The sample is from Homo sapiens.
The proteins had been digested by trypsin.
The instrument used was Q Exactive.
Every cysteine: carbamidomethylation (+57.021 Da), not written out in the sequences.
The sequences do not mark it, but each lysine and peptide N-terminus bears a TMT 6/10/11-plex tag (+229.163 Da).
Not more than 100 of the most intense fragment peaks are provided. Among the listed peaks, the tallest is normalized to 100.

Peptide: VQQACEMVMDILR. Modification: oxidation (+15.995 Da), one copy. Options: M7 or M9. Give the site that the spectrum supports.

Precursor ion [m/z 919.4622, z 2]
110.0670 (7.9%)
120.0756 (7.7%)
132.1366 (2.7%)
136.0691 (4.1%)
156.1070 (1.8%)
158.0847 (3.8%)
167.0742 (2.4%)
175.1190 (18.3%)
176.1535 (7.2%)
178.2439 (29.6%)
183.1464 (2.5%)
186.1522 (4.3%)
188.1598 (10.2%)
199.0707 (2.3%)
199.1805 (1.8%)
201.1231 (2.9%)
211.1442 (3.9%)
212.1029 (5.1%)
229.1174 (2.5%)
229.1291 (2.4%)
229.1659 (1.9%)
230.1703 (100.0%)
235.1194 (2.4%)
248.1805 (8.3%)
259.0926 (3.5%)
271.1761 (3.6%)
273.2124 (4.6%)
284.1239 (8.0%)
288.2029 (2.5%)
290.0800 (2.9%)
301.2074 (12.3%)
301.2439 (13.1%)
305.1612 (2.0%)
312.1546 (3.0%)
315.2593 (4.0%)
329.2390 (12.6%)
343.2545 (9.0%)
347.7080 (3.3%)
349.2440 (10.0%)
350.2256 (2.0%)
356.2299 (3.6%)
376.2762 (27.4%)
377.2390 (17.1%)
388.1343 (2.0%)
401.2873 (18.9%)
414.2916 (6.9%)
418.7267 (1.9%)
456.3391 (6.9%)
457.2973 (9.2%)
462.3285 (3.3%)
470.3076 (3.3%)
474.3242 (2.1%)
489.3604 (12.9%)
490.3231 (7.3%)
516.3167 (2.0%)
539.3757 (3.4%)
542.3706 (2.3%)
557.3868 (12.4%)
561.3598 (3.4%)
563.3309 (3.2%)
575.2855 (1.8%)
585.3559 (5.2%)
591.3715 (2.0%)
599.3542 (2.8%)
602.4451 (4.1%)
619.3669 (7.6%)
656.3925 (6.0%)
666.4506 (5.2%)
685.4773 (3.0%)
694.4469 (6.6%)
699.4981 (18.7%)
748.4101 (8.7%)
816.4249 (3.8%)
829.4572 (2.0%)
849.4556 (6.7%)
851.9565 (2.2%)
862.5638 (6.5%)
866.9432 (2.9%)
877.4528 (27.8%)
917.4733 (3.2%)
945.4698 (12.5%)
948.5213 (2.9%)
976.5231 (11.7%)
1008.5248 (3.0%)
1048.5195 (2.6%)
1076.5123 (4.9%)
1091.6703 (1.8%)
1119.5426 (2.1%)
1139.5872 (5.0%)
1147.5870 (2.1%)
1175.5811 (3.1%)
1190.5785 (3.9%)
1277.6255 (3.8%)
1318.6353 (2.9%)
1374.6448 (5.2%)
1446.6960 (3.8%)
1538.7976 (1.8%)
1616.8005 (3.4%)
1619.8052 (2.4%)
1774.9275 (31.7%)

The site turns out to be M9: VQQACEMVM[Oxidation]DILR. M9 fits b7 at 1076.5123 and b8 at 1175.5811; the alternative, M7, fails to.

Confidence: near certain
What each peak is: 230.1703 [whole tag] | 401.2873 [y3] | 175.1190 [y1] | 301.2439 [a1] | 329.2390 [b1] | 945.4698 [b6] | 457.2973 [b2] | 656.3925 [b4] | 585.3559 [b3] | 1076.5123 [b7] | 816.4249 [b5] | 271.1761 [y2-NH3] | 917.4733 [a6] | 1175.5811 [b8] | 599.3542 [y5-CH4SO] | 1048.5195 [a7] | 288.2029 [y2] | 1147.5870 [a8] | 516.3167 [y4] | 829.4572 [y7-CH4SO]